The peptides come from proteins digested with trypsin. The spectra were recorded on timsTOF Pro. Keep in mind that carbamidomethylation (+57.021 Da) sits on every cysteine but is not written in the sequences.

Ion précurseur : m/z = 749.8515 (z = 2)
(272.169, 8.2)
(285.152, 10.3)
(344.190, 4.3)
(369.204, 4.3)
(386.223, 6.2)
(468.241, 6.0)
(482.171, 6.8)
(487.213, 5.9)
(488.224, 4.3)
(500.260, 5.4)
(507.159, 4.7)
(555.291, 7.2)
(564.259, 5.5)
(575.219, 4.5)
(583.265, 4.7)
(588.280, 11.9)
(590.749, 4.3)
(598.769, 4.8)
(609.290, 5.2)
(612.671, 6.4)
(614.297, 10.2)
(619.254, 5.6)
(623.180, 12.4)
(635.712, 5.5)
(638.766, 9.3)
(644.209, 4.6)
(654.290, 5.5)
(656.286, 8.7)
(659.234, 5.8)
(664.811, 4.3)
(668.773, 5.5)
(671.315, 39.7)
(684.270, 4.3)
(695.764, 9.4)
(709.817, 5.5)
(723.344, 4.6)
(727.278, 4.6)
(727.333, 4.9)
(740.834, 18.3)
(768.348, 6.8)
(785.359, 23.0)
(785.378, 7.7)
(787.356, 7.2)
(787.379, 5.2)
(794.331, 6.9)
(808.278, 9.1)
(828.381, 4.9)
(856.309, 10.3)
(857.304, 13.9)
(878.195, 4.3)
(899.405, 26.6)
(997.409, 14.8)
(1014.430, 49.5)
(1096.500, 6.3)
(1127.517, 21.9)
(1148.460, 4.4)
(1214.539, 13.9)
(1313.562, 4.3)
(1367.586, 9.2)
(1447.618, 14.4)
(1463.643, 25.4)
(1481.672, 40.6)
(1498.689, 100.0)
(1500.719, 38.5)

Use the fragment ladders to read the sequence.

The precursor, m/z 749.8515 with charge state 2+, has neutral mass 1497.688 Da.

y series | from C-terminus | start H2O + H+ (19.018):
y2 272.169: +253.151 = possibly P + R (order not shown)
y4 500.260: +228.091 = possibly M + P, or N + N (order not shown)
y5 614.297: +114.037 = N
y6 671.315: +57.018 = G
y7 785.359: +114.044 = N
y8 899.405: +114.046 = N
y9 1014.430: +115.025 = D
y10 1127.517: +113.087 = L/I
y11 1214.539: +87.022 = S
Last y -> MH+ (whole peptide): 284.16 = possibly Q + R (order not shown)

b ladder (N-terminus first), start = proton (1.007):
b 285.152: +284.145 = possibly F + H, or Q + R (order not shown)
b 828.381: +543.229 = a gap that this step does not resolve

Partial sequence: [gap 284.145]SLDNNGN[gap 228.091][gap 253.151]. I and L are not distinguished.

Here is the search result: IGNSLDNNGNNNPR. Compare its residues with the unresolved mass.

- IGN: calculated 284.148, observed 284.145
- NN: calculated 228.086, observed 228.091
- PR: calculated 253.154, observed 253.151
Whole peptide: calculated 1497.692 Da, measured 1497.688.

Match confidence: high, 99%
Peaks accounted for:
- 272.169: y2 +PR
- 500.260: y4 +NN
- 614.297: y5 +N
- 671.315: y6 +G
- 785.359: y7 +N
- 899.405: y8 +N
- 1014.430: y9 +D
- 1127.517: y10 +L
- 564.259: y10²⁺
- 1214.539: y11 +S
- 664.811: y12²⁺ +N
- 285.152: b3 +IGN
- 828.381: b8
- 654.290: y6-NH3
- 768.348: y7-NH3
- 997.409: y9-NH3
- 598.769: y11-H2O²⁺
- 656.286: y12-NH3²⁺
- 1367.586: y13-H2O
- 468.241: b5-NH3
- 583.265: b6-NH3
- 740.834: precursor-H2O²⁺
- 1498.689: precursor